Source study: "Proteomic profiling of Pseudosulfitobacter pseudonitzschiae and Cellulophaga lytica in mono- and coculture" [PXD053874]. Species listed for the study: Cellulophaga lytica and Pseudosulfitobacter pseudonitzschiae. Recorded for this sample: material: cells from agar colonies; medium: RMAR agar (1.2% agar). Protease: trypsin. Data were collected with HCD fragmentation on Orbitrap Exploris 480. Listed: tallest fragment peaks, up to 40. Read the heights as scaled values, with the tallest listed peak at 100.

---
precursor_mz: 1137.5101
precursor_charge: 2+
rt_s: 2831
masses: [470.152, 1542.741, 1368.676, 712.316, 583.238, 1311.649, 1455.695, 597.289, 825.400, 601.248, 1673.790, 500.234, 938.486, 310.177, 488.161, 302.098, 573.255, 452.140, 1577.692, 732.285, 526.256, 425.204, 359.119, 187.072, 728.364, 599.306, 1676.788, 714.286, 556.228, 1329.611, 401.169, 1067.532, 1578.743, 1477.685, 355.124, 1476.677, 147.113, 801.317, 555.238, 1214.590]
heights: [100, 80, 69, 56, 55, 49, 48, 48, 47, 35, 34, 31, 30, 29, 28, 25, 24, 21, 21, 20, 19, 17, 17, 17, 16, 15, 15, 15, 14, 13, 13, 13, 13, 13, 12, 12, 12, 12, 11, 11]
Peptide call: EGGEDLMSSGPFELLDATDYK (confidence 99%)
Modifications: none
Calculated mass: 2273.0046 Da
Share of listed intensity explained: 83%
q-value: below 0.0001
Precursor neutral mass: 2273.006 Da
Residues whose order the peaks leave open: E1-G2, G3-D5
Annotated peaks: 147.113 -> y1 | 187.072 -> b2 | 302.098 -> GED internal | 310.177 -> y2 | 355.124 -> b4-H2O | 359.119 -> GGED internal | 425.204 -> y3 | 470.152 -> b5-H2O | 488.161 -> b5 | 526.256 -> y4 | 573.255 -> a6 | 583.238 -> b6-H2O | 597.289 -> y5 | 601.248 -> b6 | 712.316 -> y6 | 714.286 -> b7-H2O | 728.364 -> y13²⁺ | 732.285 -> b7 | 801.317 -> b8-H2O | 825.400 -> y7 | 938.486 -> y8 | 1067.532 -> y9 | 1214.590 -> y10 | 1311.649 -> y11 | 1368.676 -> y12 | 1455.695 -> y13 | 1542.741 -> y14 | 1673.790 -> y15
Probably co-isolated: VDDGIVVTFDENSGVFFDTAK (2+), giving 500.234 -> b5 | 599.306 -> b6 | 1476.677 -> y13 | 1676.788 -> y15